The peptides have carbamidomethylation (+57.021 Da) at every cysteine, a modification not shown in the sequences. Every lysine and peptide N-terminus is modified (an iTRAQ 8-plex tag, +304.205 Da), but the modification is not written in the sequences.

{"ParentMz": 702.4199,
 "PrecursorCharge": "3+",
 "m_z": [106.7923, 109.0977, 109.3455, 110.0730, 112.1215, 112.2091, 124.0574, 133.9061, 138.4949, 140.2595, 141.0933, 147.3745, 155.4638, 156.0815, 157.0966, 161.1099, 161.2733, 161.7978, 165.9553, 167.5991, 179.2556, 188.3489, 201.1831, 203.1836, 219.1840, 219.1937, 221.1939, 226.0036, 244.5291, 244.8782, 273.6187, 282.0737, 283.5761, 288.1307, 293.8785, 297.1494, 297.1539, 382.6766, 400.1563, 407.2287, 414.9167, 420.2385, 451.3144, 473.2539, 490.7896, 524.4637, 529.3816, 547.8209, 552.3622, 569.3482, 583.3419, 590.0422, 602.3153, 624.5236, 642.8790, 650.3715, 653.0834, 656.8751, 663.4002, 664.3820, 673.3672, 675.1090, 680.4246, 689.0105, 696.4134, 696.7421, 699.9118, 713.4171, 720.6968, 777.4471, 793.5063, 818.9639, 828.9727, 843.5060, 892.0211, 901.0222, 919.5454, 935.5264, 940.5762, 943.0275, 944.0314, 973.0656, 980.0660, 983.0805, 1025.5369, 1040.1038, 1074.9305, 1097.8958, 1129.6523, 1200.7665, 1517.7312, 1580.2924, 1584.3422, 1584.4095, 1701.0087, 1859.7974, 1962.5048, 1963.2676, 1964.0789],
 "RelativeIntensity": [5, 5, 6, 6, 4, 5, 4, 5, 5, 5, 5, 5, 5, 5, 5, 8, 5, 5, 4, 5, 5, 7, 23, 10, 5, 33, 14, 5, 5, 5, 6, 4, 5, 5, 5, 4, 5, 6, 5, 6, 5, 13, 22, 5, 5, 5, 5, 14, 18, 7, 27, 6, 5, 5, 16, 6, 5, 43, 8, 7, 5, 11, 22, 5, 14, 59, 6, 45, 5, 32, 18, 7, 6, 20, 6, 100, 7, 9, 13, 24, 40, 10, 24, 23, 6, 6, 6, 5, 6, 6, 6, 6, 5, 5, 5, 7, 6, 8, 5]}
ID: DKQNAFIQTK, almost certain, 99%
Mods: only the fixed ones; Formula: C73[13C]21H157N24[15N]3O26; Calculated mass: 2104.2409 Da; Bond coverage: 7 of 9; Order not fixed by the main ion series: K2-N4
Assigned peaks: y1 = 451.3144, y2 = 552.3622, y3 = 680.4246, y4 = 793.5063, y5 = 940.5762, y9^2 = 843.5060, b1 = 420.2385, b4^2 = 547.8209, b5^2 = 583.3419, b6^2 = 656.8751, b7^2 = 713.4171, b8^2 = 777.4471, y3-NH3 = 663.4002, b9-H2O^2 = 818.9639, prec-H2O^3 = 696.4134, prec-NH3^3 = 696.7421

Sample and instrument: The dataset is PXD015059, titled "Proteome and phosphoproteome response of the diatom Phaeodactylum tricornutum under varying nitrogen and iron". The sample originates from Phaeodactylum tricornutum. Sample details: material: cells; fraction: fraction 4. Spectra from LTQ Orbitrap Velos.